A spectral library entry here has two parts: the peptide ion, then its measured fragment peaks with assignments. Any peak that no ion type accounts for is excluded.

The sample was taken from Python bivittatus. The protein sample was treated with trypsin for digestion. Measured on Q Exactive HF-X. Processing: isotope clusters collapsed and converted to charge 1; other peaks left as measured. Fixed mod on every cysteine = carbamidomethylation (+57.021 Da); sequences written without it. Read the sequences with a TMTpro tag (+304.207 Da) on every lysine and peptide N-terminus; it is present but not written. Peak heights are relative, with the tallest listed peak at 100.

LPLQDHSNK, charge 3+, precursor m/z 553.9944
110.072 | 100.00% = imm H
183.149 | 6.48% = internal-PL-28
211.144 | 5.67% = internal-PL
225.098 | 14.74% = internal-HS
253.093 | 10.23% = internal-DH
305.214 | 39.97% = tag ion
339.202 | 6.03% = internal-PLQ
390.304 | 18.69% = a1
418.299 | 97.96% = b1
451.320 | 29.48% = y1
454.230 | 12.46% = internal-PLQD
515.351 | 12.93% = b2
547.990 | 4.53% = precursor-18^3+
565.364 | 27.67% = y2
591.289 | 6.64% = internal-PLQDH
600.440 | 7.28% = a3
628.435 | 20.66% = b3
652.395 | 45.22% = y3
756.494 | 9.63% = b4
771.443 | 9.05% = y4-18
789.455 | 22.06% = y4
871.521 | 35.31% = b5
904.481 | 12.06% = y5
980.582 | 7.63% = a6
1008.579 | 9.77% = b6
1015.513 | 5.50% = y6-17
1077.602 | 3.92% = b7-18
1095.613 | 3.92% = b7
1242.677 | 28.05% = y8
1659.963 | 16.98% = precursor
Assignment confidence: confident

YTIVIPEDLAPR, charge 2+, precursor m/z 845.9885
112.087 | 1.44% = imm R-17
158.092 | 1.56% = y1-17
175.119 | 5.83% = y1
227.102 | 1.79% = internal-PE
255.145 | 16.95% = y2-17
272.171 | 9.29% = y2
305.214 | 7.19% = tag ion
314.207 | 1.64% = internal-TIV
326.182 | 2.62% = y3-17
342.129 | 9.60% = internal-PED
343.208 | 4.59% = y3
440.283 | 8.92% = a1
455.213 | 3.70% = internal-IPED
456.292 | 64.77% = y4
468.277 | 20.25% = b1
526.251 | 4.50% = internal-PEDLA
541.330 | 1.61% = a2
551.313 | 1.94% = b2-18
554.292 | 1.45% = y5-17
569.325 | 14.30% = b2
571.319 | 11.82% = y5
654.414 | 3.23% = a3
664.398 | 3.23% = b3-18
682.409 | 17.65% = b3
753.483 | 2.44% = a4
780.387 | 2.29% = y7-17
781.477 | 30.96% = b4
797.415 | 22.52% = y7
866.566 | 1.10% = a5
894.561 | 27.22% = b5
910.498 | 10.29% = y8
1009.567 | 15.06% = y9
1122.651 | 9.16% = y10
1223.698 | 21.12% = y11
1235.683 | 5.55% = b8
1690.967 | 100.00% = precursor
Assignment confidence: confident

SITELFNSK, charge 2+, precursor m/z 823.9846
120.081 | 19.23% = imm F
305.214 | 32.69% = tag ion
364.252 | 3.99% = a1
392.246 | 26.55% = b1
451.320 | 38.42% = y1
477.335 | 5.90% = a2
487.320 | 3.65% = b2-18
505.330 | 19.66% = b2
538.352 | 19.25% = y2
606.378 | 10.07% = b3
652.395 | 21.72% = y3
707.425 | 5.26% = a4
735.421 | 33.15% = b4
799.464 | 22.90% = y4
820.510 | 4.53% = a5
848.505 | 30.71% = b5
912.548 | 15.21% = y5
995.573 | 18.77% = b6
1041.590 | 6.72% = y6
1109.616 | 9.00% = b7
1142.639 | 12.40% = y7
1255.721 | 3.95% = y8
1646.959 | 100.00% = precursor
Assignment confidence: confident

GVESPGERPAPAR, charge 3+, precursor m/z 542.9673
112.087 | 16.72% = imm R-17
157.108 | 6.01% = y1-18
158.092 | 16.07% = y1-17
175.119 | 100.00% = y1
305.215 | 12.73% = tag ion
326.182 | 12.61% = y3-17
343.209 | 11.60% = y3
362.236 | 11.08% = b1
414.246 | 4.93% = y4
461.305 | 15.83% = b2
475.762 | 14.54% = y9^2+
511.299 | 58.49% = y5
590.346 | 38.47% = b3
633.336 | 4.96% = y12^2+
642.847 | 18.49% = b10^2+
650.374 | 7.50% = y6-17
667.400 | 19.27% = y6
726.890 | 20.66% = b12^2+
836.436 | 17.34% = y8-17
933.489 | 66.57% = y9-17
950.515 | 6.09% = y9
1020.523 | 14.35% = y10-17
1037.547 | 72.13% = y10
1116.598 | 20.83% = b8
1149.561 | 24.57% = y11-17
Assignment confidence: confident

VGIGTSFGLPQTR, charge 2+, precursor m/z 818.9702
120.081 | 3.88% = imm F
158.092 | 1.39% = y1-17
175.119 | 8.38% = y1
276.166 | 1.42% = y2
305.214 | 9.11% = tag ion
327.166 | 1.57% = internal-PQT
376.288 | 8.75% = a1
404.283 | 16.98% = b1
461.304 | 8.62% = b2
484.251 | 10.27% = y4-17
501.278 | 10.14% = y4
546.393 | 3.11% = a3
574.388 | 6.05% = b3
631.409 | 2.04% = b4
671.383 | 2.85% = y6
732.457 | 1.81% = b5
905.483 | 3.83% = y8
948.544 | 1.20% = b7-18
1006.531 | 2.13% = y9
1023.580 | 6.40% = b8
1063.552 | 11.96% = y10
1108.668 | 2.53% = a9
1136.663 | 6.68% = b9
1176.638 | 3.63% = y11
1233.658 | 21.81% = y12
1636.934 | 100.00% = precursor
Assignment confidence: confident